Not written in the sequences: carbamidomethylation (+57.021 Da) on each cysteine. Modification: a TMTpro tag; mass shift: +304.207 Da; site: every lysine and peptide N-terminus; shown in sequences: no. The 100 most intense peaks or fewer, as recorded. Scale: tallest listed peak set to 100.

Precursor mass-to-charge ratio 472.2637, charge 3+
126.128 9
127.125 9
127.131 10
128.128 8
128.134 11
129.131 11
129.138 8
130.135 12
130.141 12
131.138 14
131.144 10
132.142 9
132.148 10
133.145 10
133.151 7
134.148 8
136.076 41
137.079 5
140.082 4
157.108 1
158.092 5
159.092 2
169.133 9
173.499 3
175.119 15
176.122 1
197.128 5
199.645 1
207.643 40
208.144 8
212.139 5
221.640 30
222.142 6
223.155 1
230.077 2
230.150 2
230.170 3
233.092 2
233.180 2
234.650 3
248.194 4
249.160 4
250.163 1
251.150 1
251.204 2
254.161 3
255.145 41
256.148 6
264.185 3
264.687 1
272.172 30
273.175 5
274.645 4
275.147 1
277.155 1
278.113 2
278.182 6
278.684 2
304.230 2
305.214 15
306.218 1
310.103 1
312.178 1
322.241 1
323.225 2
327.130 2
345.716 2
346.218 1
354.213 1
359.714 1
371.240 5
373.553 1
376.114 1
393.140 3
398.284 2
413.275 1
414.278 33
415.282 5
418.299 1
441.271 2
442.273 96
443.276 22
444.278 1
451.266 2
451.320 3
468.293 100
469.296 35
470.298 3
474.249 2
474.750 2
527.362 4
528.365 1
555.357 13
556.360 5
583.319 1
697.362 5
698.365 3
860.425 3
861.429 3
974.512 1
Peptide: HLYNDPVPR, 99%
Modified residues: only the fixed ones
Molecular formula: C58[13C]7H100N16[15N]2O17
Matched intensity: 87%
Bond coverage: 8 of 8
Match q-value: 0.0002
Precursor neutral mass: 1413.769 Da
Ions assigned: 126.13 (reporter ion), 127.13 (reporter ion), 127.13 (reporter ion), 128.13 (reporter ion), 128.13 (reporter ion), 129.13 (reporter ion), 129.14 (reporter ion), 130.14 (reporter ion), 130.14 (reporter ion), 131.14 (reporter ion), 131.14 (reporter ion), 132.14 (reporter ion), 132.15 (reporter ion), 133.15 (reporter ion), 133.15 (reporter ion), 134.15 (reporter ion), 136.08 (Imm-Y), 137.08 (Imm-Y 13C), 157.11 (y1-H2O+), 158.09 (y1-NH3+), 169.13 (internal PV-CO), 175.12 (y1+), 176.12 (y1+ 13C), 197.13 (internal PV), 221.64 (b1++), 222.14 (b1++ 13C), 230.08 (internal ND), 234.65 (y4++), 249.16 (internal LY-CO), 250.16 (internal LY-CO 13C), 254.16 (y2-H2O+), 255.15 (y2-NH3+), 256.15 (y2-NH3+ 13C), 272.17 (y2+), 273.18 (y2+ 13C), 277.16 (internal LY), 278.11 (internal YN), 278.18 (b2++), 278.68 (b2++ 13C), 305.21 (intact tag), 306.22 (intact tag 13C), 327.13 (internal NDP), 354.21 (y3-NH3+), 359.71 (b3++), 371.24 (y3+), 393.14 (internal YND), 414.28 (a1+), 415.28 (a1+ 13C), 442.27 (b1+), 443.28 (b1+ 13C), 444.28 (b1+ 13C2), 451.27 (y4-NH3+), 468.29 (y4+), 469.30 (y4+ 13C), 470.30 (y4+ 13C2), 474.25 (b5++), 474.75 (b5++ 13C), 527.36 (a2+), 528.37 (a2+ 13C), 555.36 (b2+), 556.36 (b2+ 13C), 583.32 (y5+), 697.36 (y6+), 698.37 (y6+ 13C), 860.43 (y7+), 861.43 (y7+ 13C)

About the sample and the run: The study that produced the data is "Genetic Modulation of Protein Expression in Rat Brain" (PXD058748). The sample is from Rattus norvegicus. Conditions of this sample: material: whole brain. Digestion protease: trypsin. Peptides were fragmented with HCD and the spectra were recorded on Orbitrap Fusion.